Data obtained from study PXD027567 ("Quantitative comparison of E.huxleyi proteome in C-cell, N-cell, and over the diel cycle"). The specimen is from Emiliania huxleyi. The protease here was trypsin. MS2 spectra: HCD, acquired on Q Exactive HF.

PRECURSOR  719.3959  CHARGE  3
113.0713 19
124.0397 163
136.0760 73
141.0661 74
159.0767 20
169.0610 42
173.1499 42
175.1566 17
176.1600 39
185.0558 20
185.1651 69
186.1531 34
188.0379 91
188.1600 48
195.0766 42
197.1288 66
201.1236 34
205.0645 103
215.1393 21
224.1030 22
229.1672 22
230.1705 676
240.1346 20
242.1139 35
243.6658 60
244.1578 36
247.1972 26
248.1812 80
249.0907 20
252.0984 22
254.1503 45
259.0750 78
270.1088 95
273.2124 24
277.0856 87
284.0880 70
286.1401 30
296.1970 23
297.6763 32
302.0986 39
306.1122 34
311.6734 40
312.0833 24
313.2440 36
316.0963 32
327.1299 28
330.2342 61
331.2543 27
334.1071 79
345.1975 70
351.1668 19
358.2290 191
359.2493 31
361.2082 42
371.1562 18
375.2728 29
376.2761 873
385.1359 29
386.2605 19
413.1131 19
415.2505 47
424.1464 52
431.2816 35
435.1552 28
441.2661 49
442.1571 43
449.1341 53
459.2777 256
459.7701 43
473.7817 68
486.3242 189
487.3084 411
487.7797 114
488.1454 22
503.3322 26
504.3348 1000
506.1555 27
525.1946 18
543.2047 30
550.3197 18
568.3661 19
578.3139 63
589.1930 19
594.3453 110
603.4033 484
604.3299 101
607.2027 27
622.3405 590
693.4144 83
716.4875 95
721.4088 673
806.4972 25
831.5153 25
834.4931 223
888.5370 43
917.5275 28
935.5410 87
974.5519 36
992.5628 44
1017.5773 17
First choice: (tmt)-QTYVLTGM(ox)EGDLVQK(tmt), 99%
Molecular formula: C89[13C]8H160N20[15N]2O30S
Mass error: +2.7 ppm
Explained intensity: 77%
Taxon: Emiliania huxleyi
Identified fragments: 136.0760 (Imm-Y) | 141.0661 (internal TG-H2O) | 159.0767 (internal TG) | 197.1288 (internal LT-H2O) | 205.0645 (internal GM(ox)) | 215.1393 (internal LT) | 230.1705 (cleaved tag) | 244.1578 (y2-NH3++) | 249.0907 (internal M(ox)E-CO) | 259.0750 (internal M(ox)E-H2O) | 277.0856 (internal M(ox)E) | 284.0880 (internal EGD-H2O) | 286.1401 (internal GDL) | 302.0986 (internal EGD) | 306.1122 (internal TGM(ox)) | 316.0963 (internal GM(ox)E-H2O) | 330.2342 (a1) | 334.1071 (internal GM(ox)E) | 358.2290 (b1) | 359.2493 (y1-NH3) | 376.2761 (y1) | 431.2816 (a2) | 435.1552 (internal TGM(ox)E) | 441.2661 (b2-H2O) | 449.1341 (internal M(ox)EGD) | 459.2777 (b2) | 486.3242 (y2-H2O) | 487.3084 (y2-NH3) | 504.3348 (y2) | 594.3453 (a3) | 603.4033 (y3) | 604.3299 (b3-H2O) | 622.3405 (b3) | 693.4144 (a4) | 716.4875 (y4) | 721.4088 (b4) | 806.4972 (a5) | 831.5153 (y5) | 834.4931 (b5) | 888.5370 (y6) | 917.5275 (b6-H2O) | 935.5410 (b6) | 974.5519 (b7-H2O) | 992.5628 (b7) | 1017.5773 (y7)